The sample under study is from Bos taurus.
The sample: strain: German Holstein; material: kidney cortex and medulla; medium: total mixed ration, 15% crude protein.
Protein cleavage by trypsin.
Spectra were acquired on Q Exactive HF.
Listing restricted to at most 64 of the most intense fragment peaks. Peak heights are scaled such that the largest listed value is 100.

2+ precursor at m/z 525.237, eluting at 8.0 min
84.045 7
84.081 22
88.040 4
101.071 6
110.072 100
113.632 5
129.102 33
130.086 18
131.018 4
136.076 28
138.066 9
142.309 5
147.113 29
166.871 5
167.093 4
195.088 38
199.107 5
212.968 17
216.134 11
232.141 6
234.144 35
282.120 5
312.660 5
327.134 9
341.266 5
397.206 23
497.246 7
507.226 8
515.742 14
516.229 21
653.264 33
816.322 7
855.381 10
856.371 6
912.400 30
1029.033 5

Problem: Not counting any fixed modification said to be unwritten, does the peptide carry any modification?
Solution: Modifications to report: none.

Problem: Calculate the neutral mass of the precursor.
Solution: It is 1048.459 Da, since (m/z − 1.00728) × 2 gives that value.

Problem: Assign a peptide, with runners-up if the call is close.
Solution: HGSQQDYSK
Assignment confidence: high, 99%
Not ruled out: none found

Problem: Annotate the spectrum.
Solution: {"84.045": "imm Q-NH3", "84.081": "imm K-NH3", "88.040": "imm D", "101.071": "imm Q", "110.072": "imm H", "129.102": "y1-H2O", "130.086": "y1-NH3", "136.076": "imm Y", "147.113": "y1", "167.093": "a2", "195.088": "b2", "216.134": "y2-H2O", "234.144": "y2", "282.120": "b3", "327.134": "b6++", "397.206": "y3", "516.229": "precursor-H2O++", "653.264": "b6", "816.322": "b7", "855.381": "y7", "912.400": "y8"}

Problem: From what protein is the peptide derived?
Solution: Src substrate cortactin (CTTN, Q1RMR3), residues 296 to 304.